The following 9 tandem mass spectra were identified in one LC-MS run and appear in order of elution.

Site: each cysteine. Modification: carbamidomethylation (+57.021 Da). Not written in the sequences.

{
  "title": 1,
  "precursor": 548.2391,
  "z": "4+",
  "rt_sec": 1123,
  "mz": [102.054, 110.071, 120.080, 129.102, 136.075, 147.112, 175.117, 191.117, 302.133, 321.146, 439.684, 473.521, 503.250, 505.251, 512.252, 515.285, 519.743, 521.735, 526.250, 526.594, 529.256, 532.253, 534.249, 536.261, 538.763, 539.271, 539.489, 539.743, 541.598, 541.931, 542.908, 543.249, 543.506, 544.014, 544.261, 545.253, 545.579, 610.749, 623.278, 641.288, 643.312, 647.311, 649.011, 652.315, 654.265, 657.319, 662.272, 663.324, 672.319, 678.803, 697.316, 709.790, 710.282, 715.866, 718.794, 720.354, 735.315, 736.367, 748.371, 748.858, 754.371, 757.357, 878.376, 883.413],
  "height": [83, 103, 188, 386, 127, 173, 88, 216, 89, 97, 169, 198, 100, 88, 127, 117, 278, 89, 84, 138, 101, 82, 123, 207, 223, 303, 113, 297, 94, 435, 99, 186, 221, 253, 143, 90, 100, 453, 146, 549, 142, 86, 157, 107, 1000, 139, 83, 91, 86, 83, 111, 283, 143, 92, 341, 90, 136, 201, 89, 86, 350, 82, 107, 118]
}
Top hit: ERPEELESGGMYHCHSGSK, probability 0.90
Identified fragments:
147.112 → y1
610.749 → y11(2+)
654.265 → y12(2+)
641.288 → b5
321.146 → b5(2+)
754.371 → b6
883.413 → b7
129.102 → y1-18
623.278 → b5-18
736.367 → b6-18
102.054 → a1
110.071 → imm. H
136.075 → imm. Y

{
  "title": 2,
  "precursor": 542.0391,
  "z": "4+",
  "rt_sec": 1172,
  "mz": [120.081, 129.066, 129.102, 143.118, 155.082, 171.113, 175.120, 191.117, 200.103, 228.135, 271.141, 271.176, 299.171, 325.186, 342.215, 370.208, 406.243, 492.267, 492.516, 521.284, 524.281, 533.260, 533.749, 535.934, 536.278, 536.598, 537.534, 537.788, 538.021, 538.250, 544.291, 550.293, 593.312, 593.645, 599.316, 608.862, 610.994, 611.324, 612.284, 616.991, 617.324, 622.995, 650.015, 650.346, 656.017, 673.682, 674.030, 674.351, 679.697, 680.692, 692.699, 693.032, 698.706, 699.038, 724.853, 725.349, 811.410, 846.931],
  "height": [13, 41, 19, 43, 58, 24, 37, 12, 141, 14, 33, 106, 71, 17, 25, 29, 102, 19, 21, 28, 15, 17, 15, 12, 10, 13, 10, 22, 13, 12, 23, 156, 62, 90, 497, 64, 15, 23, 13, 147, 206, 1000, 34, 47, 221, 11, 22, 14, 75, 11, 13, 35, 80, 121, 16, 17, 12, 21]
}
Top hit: AGAVAFSTEDHRPLRPRER, probability 0.99
Identified fragments:
175.120 → y1
608.862 → y9(2+)
406.243 → y9(3+)
521.284 → y12(3+)
550.293 → y13(3+)
599.316 → y14(3+)
622.995 → y15(3+)
656.017 → y16(3+)
492.267 → y16(4+)
679.697 → y17(3+)
698.706 → y18(3+)
524.281 → y18(4+)
129.066 → b2
200.103 → b3
299.171 → b4
370.208 → b5
271.176 → a4
342.215 → a5
537.534 → parent-18(4+)
537.788 → parent-17(4+)
143.118 → internal AV-28
171.113 → internal AV
228.135 → internal GAV
120.081 → imm. F
492.516 → y16(4+) iso1
699.038 → y18(3+) iso1

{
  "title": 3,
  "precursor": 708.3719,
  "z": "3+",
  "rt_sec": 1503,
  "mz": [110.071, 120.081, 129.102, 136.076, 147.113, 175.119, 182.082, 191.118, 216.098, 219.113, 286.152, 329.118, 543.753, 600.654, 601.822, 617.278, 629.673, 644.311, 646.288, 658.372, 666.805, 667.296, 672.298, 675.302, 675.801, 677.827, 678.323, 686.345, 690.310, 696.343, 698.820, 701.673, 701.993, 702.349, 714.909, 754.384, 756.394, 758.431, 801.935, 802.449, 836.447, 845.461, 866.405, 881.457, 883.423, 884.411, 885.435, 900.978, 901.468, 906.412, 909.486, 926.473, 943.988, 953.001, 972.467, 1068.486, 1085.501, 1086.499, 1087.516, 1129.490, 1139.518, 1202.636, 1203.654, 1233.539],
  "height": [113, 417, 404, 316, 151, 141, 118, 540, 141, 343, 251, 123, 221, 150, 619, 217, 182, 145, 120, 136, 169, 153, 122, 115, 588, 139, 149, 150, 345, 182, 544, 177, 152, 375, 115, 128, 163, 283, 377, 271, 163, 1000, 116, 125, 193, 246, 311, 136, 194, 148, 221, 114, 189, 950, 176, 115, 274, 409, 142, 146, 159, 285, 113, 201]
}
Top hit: AFSQSSSLIPHQRIHTGEK, probability 0.99
Identified fragments:
147.113 → y1
1202.636 → y10
601.822 → y10(2+)
658.372 → y11(2+)
714.909 → y12(2+)
758.431 → y13(2+)
801.935 → y14(2+)
909.486 → y16(2+)
953.001 → y17(2+)
219.113 → b2
845.461 → b15(2+)
129.102 → y1-18
900.978 → y16-17(2+)
943.988 → y17-18(2+)
836.447 → b15-18(2+)
191.118 → a2
110.071 → imm. H
120.081 → imm. F

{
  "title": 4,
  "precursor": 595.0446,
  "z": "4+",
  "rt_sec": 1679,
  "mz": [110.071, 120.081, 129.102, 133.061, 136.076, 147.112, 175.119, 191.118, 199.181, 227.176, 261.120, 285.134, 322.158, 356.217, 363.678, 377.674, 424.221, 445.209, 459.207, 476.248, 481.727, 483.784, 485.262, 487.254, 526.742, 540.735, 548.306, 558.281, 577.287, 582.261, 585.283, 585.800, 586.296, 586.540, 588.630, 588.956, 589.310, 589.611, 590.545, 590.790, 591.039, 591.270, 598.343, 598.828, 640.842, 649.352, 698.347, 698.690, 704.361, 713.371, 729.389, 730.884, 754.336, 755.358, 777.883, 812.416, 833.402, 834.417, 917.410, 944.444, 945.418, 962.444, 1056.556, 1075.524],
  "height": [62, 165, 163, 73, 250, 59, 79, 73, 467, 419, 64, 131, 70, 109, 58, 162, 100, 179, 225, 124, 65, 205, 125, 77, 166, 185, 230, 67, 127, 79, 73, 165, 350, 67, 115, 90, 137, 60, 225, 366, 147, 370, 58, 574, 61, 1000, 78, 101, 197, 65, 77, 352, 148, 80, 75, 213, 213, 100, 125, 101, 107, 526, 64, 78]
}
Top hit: FHFHGQYYTTETAVNLRHR, probability 0.90
Identified fragments:
175.119 → y1
483.784 → y8(2+)
548.306 → y9(2+)
598.828 → y10(2+)
649.352 → y11(2+)
730.884 → y12(2+)
812.416 → y13(2+)
698.347 → y17(3+)
558.281 → y18(4+)
285.134 → b2
754.336 → b6
377.674 → b6(2+)
917.410 → b7
459.207 → b7(2+)
540.735 → b8(2+)
640.842 → y11-17(2+)
582.261 → b9-18(2+)
590.545 → parent-18(4+)
590.790 → parent-17(4+)
110.071 → imm. H
120.081 → imm. F
136.076 → imm. Y
591.039 → parent-17(4+) iso1

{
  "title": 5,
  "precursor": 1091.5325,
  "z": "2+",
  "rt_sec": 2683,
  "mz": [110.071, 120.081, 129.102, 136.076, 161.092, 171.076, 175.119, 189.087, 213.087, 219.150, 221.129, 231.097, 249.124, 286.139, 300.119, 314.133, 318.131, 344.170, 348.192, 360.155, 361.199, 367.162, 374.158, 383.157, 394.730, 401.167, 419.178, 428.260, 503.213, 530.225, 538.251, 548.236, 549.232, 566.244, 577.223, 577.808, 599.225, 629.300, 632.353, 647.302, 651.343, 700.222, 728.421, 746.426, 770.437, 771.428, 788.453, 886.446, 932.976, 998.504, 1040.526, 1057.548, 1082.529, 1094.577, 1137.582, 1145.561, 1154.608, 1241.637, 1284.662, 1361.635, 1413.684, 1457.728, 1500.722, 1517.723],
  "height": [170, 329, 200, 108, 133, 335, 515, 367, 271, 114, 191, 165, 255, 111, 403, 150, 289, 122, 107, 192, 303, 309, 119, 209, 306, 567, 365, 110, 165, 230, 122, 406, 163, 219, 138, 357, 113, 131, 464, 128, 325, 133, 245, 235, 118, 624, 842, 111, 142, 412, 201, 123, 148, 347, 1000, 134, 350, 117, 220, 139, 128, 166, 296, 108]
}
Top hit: STETFVSEFPGPDTGIRWR, probability 0.99
Identified fragments:
175.119 → y1
361.199 → y2
788.453 → y6
1057.548 → y9
1154.608 → y10
577.808 → y10(2+)
651.343 → y11(2+)
932.976 → y16(2+)
189.087 → b2
318.131 → b3
419.178 → b4
566.244 → b5
344.170 → y2-17
770.437 → y6-18
771.428 → y6-17
886.446 → y7-17
1040.526 → y9-17
1137.582 → y10-17
1284.662 → y11-17
1413.684 → y12-17
1500.722 → y13-17
171.076 → b2-18
300.119 → b3-18
401.167 → b4-18
548.236 → b5-18
647.302 → b6-18
161.092 → a2
538.251 → a5
1082.529 → parent-18(2+)
213.087 → internal PD
221.129 → internal TF-28
231.097 → internal TE
249.124 → internal TF
314.133 → internal PDT
348.192 → internal TFV
367.162 → internal PGPD
428.260 → internal TGIR
120.081 → imm. F

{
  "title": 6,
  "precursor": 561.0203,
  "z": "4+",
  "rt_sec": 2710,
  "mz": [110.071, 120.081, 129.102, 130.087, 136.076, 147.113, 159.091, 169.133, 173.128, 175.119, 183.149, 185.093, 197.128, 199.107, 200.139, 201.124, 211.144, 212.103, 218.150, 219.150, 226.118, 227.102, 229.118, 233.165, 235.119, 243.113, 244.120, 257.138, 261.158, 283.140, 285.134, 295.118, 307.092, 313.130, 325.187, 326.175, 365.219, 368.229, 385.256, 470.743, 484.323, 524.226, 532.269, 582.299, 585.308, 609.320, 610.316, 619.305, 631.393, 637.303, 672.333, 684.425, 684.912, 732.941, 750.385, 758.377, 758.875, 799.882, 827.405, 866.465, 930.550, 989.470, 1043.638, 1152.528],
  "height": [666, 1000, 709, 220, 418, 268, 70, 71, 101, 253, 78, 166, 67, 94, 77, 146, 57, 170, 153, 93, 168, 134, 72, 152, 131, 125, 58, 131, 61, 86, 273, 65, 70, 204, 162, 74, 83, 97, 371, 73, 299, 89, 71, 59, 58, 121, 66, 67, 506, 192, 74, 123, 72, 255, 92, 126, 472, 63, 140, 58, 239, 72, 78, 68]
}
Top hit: DPEVFHPERFLDSSGYFAK, probability 0.90
Identified fragments:
147.113 → y1
218.150 → y2
365.219 → y3
585.308 → y5
672.333 → y6
758.875 → y13(2+)
827.405 → y14(2+)
129.102 → y1-18
130.087 → y1-17
200.139 → y2-18
201.124 → y2-17
185.093 → a2
110.071 → imm. H
120.081 → imm. F
136.076 → imm. Y
Another precursor seems to contribute: LFPHFHPPNLIGNKFVPLR/4 at m/z 561.57, with y1 175.119, b2 261.158, y3 385.256, y4 484.323, y5 631.393, y8 930.550, y9 1043.638

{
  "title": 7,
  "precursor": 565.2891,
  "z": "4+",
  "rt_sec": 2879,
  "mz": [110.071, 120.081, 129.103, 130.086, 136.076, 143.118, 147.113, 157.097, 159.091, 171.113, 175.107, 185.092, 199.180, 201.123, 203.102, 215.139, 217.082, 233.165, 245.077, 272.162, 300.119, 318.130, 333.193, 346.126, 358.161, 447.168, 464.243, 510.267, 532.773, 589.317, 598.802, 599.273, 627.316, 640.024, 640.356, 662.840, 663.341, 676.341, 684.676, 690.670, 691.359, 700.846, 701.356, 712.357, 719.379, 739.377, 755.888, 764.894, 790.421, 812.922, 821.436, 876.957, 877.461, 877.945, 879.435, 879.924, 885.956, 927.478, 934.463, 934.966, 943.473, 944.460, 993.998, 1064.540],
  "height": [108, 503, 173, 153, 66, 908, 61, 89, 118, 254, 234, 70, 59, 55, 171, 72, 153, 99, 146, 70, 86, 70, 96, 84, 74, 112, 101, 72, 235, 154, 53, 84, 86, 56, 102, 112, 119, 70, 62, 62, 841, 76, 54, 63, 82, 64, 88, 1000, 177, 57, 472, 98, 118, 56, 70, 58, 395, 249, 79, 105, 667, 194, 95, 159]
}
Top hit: AVTTDELFGFIHHATREWK, probability 0.99
Identified fragments:
147.113 → y1
333.193 → y2
719.379 → y5
790.421 → y6
927.478 → y7
464.243 → y7(2+)
1064.540 → y8
532.773 → y8(2+)
589.317 → y9(2+)
691.359 → y11(2+)
764.894 → y12(2+)
510.267 → y12(3+)
821.436 → y13(2+)
885.956 → y14(2+)
943.473 → y15(2+)
993.998 → y16(2+)
171.113 → b2
272.162 → b3
129.103 → y1-18
130.086 → y1-17
755.888 → y12-18(2+)
812.922 → y13-17(2+)
876.957 → y14-18(2+)
934.966 → y15-17(2+)
599.273 → b6-18
712.357 → b7-18
143.118 → a2
175.107 → internal TT-28
185.092 → internal TT-18
201.123 → internal VT
203.102 → internal TT
217.082 → internal TD
245.077 → internal DE
300.119 → internal TTD-18
318.130 → internal TTD
346.126 → internal TDE
358.161 → internal DEL
110.071 → imm. H
120.081 → imm. F
159.091 → imm. W
877.461 → y14-18(2+) iso1

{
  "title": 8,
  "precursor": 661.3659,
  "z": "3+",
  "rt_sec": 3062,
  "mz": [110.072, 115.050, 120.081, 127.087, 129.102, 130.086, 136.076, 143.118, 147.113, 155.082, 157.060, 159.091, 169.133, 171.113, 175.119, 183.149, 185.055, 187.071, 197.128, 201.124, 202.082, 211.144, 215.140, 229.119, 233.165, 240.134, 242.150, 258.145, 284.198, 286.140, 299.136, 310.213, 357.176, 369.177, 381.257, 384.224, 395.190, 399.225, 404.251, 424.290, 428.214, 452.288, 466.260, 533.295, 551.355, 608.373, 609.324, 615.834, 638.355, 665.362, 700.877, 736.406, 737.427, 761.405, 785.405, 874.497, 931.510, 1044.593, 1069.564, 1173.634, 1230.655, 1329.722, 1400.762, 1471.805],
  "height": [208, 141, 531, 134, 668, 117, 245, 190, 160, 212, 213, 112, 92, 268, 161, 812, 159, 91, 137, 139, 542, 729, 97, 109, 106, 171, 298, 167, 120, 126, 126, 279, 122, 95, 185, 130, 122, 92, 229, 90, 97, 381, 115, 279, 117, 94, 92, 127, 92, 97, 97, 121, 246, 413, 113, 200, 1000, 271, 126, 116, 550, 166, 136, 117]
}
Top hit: SNPLVAAVGEIGLVEEKEK, probability 0.99
Identified fragments:
147.113 → y1
404.251 → y3
533.295 → y4
761.405 → y6
874.497 → y7
931.510 → y8
466.260 → y8(2+)
1044.593 → y9
1173.634 → y10
1230.655 → y11
615.834 → y11(2+)
1329.722 → y12
665.362 → y12(2+)
1400.762 → y13
700.877 → y13(2+)
1471.805 → y14
736.406 → y14(2+)
202.082 → b2
299.136 → b3
129.102 → y1-18
130.086 → y1-17
258.145 → y2-18
185.055 → b2-17
395.190 → b4-17
242.150 → internal VAA
284.198 → internal LVA
286.140 → internal VGE
310.213 → internal PLV
357.176 → internal AVGE
399.225 → internal VGEI
452.288 → internal PLVAA
551.355 → internal PLVAAV

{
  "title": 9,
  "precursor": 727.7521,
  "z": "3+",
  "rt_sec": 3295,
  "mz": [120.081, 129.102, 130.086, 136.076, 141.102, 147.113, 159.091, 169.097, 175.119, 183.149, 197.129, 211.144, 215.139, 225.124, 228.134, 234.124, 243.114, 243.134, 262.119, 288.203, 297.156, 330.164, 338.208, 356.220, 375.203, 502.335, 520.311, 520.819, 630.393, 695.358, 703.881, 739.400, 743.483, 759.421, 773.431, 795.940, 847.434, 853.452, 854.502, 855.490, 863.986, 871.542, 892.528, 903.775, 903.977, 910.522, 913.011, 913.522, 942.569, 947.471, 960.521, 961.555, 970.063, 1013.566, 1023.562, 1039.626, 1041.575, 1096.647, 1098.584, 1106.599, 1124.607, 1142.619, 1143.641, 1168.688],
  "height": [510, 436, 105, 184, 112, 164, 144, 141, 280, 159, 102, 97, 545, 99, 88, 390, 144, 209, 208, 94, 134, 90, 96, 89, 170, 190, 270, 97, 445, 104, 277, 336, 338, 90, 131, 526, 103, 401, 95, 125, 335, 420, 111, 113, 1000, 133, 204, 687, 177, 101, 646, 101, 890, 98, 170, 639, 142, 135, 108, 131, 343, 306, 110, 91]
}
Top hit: ELLVERLGMTPAQIQTLLR, probability 0.99
Identified fragments:
175.119 → y1
288.203 → y2
502.335 → y4
630.393 → y5
743.483 → y6
871.542 → y7
942.569 → y8
1039.626 → y9
520.311 → y9(2+)
863.986 → y15(2+)
913.522 → y16(2+)
970.063 → y17(2+)
243.134 → b2
356.220 → b3
1041.575 → b9
1142.619 → b10
854.502 → y7-17
961.555 → y17-17(2+)
225.124 → b2-18
338.208 → b3-18
892.528 → b8-18
1023.562 → b9-18
1124.607 → b10-18
215.139 → a2
141.102 → internal PA-28
169.097 → internal PA
297.156 → internal PAQ

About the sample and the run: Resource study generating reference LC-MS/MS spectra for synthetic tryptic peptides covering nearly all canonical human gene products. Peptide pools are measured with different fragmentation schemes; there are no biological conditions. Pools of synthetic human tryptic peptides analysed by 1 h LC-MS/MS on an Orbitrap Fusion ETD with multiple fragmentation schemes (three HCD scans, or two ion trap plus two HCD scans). Recorded for this sample: run type: standard. The spectra were recorded with HCD fragmentation. Source: synthetic peptides.